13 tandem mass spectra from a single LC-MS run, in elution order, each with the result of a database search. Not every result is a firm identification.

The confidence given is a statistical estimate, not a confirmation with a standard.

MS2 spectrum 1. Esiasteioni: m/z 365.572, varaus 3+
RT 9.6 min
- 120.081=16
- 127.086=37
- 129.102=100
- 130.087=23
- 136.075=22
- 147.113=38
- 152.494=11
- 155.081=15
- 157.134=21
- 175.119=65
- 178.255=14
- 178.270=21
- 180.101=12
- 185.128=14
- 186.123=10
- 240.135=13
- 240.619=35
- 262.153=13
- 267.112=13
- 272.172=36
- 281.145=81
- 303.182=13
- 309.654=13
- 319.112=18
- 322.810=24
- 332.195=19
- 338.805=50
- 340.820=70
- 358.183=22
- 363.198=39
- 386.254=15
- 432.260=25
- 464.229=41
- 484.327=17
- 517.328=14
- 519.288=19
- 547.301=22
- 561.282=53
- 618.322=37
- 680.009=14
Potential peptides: no reliable match

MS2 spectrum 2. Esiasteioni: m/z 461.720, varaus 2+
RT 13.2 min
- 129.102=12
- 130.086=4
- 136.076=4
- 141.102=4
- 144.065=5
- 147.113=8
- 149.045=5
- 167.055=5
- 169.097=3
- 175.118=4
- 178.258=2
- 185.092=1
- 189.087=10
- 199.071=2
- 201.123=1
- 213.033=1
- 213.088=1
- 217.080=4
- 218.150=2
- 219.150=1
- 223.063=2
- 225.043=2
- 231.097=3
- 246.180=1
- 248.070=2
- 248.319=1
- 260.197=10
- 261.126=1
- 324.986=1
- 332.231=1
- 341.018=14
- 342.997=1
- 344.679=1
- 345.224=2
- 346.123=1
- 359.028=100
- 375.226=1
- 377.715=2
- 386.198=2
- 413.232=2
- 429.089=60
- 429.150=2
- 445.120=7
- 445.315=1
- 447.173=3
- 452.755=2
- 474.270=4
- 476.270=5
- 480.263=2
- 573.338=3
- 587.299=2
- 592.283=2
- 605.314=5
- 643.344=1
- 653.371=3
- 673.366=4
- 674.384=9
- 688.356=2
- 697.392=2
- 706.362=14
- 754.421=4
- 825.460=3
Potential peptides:
* DTTETDLK, 95%
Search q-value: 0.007
Taxon: Mus musculus
Peak identities:
- 129.102=12 = y1-H2O
- 130.086=4 = y1-NH3
- 136.076=4 = n/a
- 141.102=4 = n/a
- 144.065=5 = n/a
- 147.113=8 = y1
- 149.045=5 = n/a
- 167.055=5 = n/a
- 169.097=3 = n/a
- 175.118=4 = n/a
- 178.258=2 = n/a
- 185.092=1 = n/a
- 189.087=10 = a2
- 199.071=2 = b2-H2O
- 201.123=1 = n/a
- 213.033=1 = n/a
- 213.088=1 = n/a
- 217.080=4 = b2
- 218.150=2 = n/a
- 219.150=1 = n/a
- 223.063=2 = n/a
- 225.043=2 = n/a
- 231.097=3 = n/a
- 246.180=1 = n/a
- 248.070=2 = n/a
- 248.319=1 = n/a
- 260.197=10 = y2
- 261.126=1 = n/a
- 324.986=1 = n/a
- 332.231=1 = n/a
- 341.018=14 = n/a
- 342.997=1 = n/a
- 344.679=1 = y6-H2O²⁺
- 345.224=2 = n/a
- 346.123=1 = n/a
- 359.028=100 = n/a
- 375.226=1 = y3
- 377.715=2 = n/a
- 386.198=2 = n/a
- 413.232=2 = n/a
- 429.089=60 = n/a
- 429.150=2 = n/a
- 445.120=7 = n/a
- 445.315=1 = n/a
- 447.173=3 = b4
- 452.755=2 = n/a
- 474.270=4 = n/a
- 476.270=5 = y4
- 480.263=2 = n/a
- 573.338=3 = n/a
- 587.299=2 = y5-H2O
- 592.283=2 = n/a
- 605.314=5 = y5
- 643.344=1 = n/a
- 653.371=3 = n/a
- 673.366=4 = n/a
- 674.384=9 = n/a
- 688.356=2 = y6-H2O
- 697.392=2 = n/a
- 706.362=14 = y6
- 754.421=4 = n/a
- 825.460=3 = n/a
Looks chimeric with: SC(+57.02)TVEAVR [z=2] - y1 175.118, b2 248.070, y3 345.224, y4 474.270, y5 573.338, y6 674.384

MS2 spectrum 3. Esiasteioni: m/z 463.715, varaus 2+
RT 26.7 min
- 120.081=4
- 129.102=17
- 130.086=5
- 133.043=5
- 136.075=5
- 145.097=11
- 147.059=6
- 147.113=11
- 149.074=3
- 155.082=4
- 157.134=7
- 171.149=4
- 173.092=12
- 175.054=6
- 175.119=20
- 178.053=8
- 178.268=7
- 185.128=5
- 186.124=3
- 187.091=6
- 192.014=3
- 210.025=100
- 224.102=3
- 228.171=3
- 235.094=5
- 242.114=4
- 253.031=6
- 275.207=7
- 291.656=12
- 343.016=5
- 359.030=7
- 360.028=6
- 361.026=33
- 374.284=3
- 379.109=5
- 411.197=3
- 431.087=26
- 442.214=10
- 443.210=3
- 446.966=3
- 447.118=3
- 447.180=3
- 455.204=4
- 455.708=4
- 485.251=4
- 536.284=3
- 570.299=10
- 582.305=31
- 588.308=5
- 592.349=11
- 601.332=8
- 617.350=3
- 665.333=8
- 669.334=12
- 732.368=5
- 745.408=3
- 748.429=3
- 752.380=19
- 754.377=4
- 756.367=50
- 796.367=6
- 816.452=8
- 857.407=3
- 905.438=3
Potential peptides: no confident match

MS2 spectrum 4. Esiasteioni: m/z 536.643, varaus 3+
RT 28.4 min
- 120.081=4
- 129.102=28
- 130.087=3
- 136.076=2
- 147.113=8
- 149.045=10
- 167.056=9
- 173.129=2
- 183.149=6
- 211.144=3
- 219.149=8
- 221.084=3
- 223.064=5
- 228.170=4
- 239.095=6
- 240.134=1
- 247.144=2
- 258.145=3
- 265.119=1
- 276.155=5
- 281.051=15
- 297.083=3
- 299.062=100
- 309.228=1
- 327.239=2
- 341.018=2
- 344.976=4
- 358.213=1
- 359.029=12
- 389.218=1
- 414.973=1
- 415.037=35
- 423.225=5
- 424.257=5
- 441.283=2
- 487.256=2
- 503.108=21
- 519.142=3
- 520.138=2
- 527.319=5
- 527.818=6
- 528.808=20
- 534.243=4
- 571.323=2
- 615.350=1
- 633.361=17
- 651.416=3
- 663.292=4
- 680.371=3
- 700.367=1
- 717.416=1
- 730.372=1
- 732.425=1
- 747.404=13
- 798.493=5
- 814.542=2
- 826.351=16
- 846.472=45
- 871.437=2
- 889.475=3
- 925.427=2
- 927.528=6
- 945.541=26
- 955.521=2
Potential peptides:
* SLSHLAAPVQSKLEK, 65%
Peak identities:
- 120.081=4 = n/a
- 129.102=28 = y1-H2O
- 130.087=3 = y1-NH3
- 136.076=2 = n/a
- 147.113=8 = y1
- 149.045=10 = n/a
- 167.056=9 = n/a
- 173.129=2 = a2
- 183.149=6 = n/a
- 211.144=3 = n/a
- 219.149=8 = n/a
- 221.084=3 = n/a
- 223.064=5 = n/a
- 228.170=4 = n/a
- 239.095=6 = n/a
- 240.134=1 = n/a
- 247.144=2 = n/a
- 258.145=3 = y2-H2O
- 265.119=1 = n/a
- 276.155=5 = y2
- 281.051=15 = n/a
- 297.083=3 = n/a
- 299.062=100 = n/a
- 309.228=1 = n/a
- 327.239=2 = n/a
- 341.018=2 = n/a
- 344.976=4 = n/a
- 358.213=1 = n/a
- 359.029=12 = n/a
- 389.218=1 = b8²⁺
- 414.973=1 = n/a
- 415.037=35 = n/a
- 423.225=5 = n/a
- 424.257=5 = n/a
- 441.283=2 = n/a
- 487.256=2 = n/a
- 503.108=21 = n/a
- 519.142=3 = n/a
- 520.138=2 = n/a
- 527.319=5 = n/a
- 527.818=6 = n/a
- 528.808=20 = n/a
- 534.243=4 = n/a
- 571.323=2 = n/a
- 615.350=1 = n/a
- 633.361=17 = n/a
- 651.416=3 = n/a
- 663.292=4 = n/a
- 680.371=3 = b7
- 700.367=1 = n/a
- 717.416=1 = n/a
- 730.372=1 = n/a
- 732.425=1 = y6
- 747.404=13 = n/a
- 798.493=5 = n/a
- 814.542=2 = n/a
- 826.351=16 = n/a
- 846.472=45 = n/a
- 871.437=2 = n/a
- 889.475=3 = n/a
- 925.427=2 = n/a
- 927.528=6 = n/a
- 945.541=26 = n/a
- 955.521=2 = n/a
Looks chimeric with: KVVNPLFEK [z=2] - b2 228.170, b3 327.239, y3 423.225, b4 441.283, y5 633.361, b6 651.416, y6 747.404, b7 798.493, y7 846.472, b8 927.528, y8 945.541

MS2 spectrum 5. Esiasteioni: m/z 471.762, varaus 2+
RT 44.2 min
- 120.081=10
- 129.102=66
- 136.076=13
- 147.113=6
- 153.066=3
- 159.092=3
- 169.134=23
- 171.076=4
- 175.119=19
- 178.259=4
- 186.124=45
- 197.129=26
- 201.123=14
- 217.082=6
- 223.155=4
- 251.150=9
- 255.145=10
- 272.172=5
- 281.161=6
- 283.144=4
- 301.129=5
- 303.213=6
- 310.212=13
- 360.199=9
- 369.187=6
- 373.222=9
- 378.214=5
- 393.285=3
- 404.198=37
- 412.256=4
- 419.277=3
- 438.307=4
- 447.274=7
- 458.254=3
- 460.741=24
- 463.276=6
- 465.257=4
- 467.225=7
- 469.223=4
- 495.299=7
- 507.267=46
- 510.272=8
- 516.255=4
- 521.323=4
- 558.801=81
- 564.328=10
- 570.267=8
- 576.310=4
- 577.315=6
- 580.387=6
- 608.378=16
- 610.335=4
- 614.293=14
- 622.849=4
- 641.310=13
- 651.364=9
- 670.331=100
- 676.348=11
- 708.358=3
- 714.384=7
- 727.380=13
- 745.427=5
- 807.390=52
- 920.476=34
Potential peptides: unassigned

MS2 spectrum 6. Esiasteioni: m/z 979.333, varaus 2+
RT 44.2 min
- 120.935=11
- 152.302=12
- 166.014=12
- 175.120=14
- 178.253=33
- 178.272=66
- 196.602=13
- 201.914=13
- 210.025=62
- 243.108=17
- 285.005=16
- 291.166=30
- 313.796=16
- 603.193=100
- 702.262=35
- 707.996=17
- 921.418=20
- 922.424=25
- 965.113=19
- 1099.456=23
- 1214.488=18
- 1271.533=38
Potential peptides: unidentified

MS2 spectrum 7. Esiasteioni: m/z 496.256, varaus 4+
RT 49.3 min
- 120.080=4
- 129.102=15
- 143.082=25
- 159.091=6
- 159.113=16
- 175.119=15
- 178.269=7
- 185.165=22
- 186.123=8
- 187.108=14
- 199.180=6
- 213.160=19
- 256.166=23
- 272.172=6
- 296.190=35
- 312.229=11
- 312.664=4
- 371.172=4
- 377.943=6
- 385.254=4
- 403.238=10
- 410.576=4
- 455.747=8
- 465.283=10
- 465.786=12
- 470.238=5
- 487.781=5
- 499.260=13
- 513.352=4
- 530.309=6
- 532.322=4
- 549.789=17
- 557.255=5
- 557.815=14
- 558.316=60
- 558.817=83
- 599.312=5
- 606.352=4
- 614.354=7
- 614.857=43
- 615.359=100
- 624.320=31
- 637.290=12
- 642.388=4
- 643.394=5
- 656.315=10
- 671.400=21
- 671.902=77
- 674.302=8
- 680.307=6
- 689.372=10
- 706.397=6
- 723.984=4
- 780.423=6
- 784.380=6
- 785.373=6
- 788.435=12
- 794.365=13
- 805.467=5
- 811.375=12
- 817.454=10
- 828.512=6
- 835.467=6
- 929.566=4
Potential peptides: unidentified

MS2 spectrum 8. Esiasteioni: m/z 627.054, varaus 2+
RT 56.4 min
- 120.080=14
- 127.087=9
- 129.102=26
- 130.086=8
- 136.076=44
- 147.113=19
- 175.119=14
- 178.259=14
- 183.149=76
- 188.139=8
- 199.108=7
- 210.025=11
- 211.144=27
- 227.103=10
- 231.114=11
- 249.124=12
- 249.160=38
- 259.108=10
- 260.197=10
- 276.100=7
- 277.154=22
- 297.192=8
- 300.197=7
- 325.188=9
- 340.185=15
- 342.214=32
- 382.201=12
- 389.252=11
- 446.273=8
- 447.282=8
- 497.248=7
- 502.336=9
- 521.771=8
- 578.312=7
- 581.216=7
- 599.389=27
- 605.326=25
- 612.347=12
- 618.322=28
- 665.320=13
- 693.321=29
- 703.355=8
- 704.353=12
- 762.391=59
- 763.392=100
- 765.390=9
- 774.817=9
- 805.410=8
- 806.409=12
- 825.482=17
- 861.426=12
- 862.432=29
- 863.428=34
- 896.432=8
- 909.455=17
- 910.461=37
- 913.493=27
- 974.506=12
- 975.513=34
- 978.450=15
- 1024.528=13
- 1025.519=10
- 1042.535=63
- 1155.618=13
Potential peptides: not identified

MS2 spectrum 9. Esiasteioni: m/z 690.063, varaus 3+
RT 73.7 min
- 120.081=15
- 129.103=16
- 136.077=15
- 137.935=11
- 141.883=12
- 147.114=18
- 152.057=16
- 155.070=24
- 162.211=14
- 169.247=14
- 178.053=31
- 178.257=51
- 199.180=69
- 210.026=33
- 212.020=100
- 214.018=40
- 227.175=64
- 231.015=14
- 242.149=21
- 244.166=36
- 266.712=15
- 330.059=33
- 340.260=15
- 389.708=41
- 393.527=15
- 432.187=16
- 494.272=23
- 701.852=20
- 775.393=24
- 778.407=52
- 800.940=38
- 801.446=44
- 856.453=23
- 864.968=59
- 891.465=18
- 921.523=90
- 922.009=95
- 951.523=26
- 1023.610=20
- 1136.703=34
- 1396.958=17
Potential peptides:
* LLLQEVRLPDLPGNYVTK, 90%
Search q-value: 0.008
Taxon: Mus musculus
Peak identities:
- 120.081=15 = n/a
- 129.103=16 = y1-H2O
- 136.077=15 = Imm-Y
- 137.935=11 = n/a
- 141.883=12 = n/a
- 147.114=18 = y1
- 152.057=16 = n/a
- 155.070=24 = n/a
- 162.211=14 = n/a
- 169.247=14 = n/a
- 178.053=31 = n/a
- 178.257=51 = n/a
- 199.180=69 = a2
- 210.026=33 = n/a
- 212.020=100 = n/a
- 214.018=40 = n/a
- 227.175=64 = b2
- 231.015=14 = n/a
- 242.149=21 = n/a
- 244.166=36 = n/a
- 266.712=15 = n/a
- 330.059=33 = n/a
- 340.260=15 = b3
- 389.708=41 = y7²⁺
- 393.527=15 = n/a
- 432.187=16 = int(PGNY)
- 494.272=23 = n/a
- 701.852=20 = n/a
- 775.393=24 = n/a
- 778.407=52 = y7
- 800.940=38 = y14²⁺
- 801.446=44 = y14²⁺ isotope
- 856.453=23 = y15-NH3²⁺
- 864.968=59 = y15²⁺
- 891.465=18 = n/a
- 921.523=90 = y16²⁺
- 922.009=95 = n/a
- 951.523=26 = n/a
- 1023.610=20 = n/a
- 1136.703=34 = n/a
- 1396.958=17 = n/a

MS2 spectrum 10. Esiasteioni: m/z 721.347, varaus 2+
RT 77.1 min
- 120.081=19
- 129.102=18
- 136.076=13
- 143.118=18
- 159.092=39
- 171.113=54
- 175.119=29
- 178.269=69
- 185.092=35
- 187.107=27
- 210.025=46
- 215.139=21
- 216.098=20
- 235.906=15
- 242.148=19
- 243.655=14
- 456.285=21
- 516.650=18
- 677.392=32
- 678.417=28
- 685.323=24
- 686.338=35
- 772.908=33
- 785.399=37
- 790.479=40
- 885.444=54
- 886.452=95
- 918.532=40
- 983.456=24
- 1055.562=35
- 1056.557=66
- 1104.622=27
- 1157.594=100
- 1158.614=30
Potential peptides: not identified

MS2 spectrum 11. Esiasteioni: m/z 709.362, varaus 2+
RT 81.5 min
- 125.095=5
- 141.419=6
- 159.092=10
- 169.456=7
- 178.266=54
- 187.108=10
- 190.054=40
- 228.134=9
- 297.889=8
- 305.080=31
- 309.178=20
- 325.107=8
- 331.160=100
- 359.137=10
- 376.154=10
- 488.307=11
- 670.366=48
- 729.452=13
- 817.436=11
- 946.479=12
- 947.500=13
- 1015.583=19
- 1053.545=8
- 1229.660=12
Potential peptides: none found

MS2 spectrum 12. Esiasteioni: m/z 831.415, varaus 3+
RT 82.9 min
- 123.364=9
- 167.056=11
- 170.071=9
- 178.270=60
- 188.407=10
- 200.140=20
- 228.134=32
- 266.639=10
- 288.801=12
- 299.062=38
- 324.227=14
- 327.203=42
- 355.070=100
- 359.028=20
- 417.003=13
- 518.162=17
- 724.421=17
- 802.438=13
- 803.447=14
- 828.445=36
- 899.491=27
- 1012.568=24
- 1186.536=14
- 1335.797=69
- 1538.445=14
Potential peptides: none found

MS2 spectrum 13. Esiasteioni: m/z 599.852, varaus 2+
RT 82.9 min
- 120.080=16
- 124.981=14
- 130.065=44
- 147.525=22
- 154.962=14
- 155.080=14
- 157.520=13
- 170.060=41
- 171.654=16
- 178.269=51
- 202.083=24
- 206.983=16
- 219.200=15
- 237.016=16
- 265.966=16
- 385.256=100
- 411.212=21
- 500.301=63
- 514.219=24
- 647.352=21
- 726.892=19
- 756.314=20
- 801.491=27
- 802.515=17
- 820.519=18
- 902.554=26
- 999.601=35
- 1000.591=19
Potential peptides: no peptide assigned

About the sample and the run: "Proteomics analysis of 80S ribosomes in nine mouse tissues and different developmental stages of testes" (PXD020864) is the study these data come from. Sample origin: Mus musculus. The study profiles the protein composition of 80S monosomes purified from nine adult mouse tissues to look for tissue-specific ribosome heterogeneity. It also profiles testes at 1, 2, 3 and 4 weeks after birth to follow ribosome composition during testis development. Conditions of this sample: material: kidney; time: adult; extract: 80S ribosome (monosome) proteins. The protease used was trypsin. Instrument: Orbitrap Fusion Lumos; fragmentation: HCD.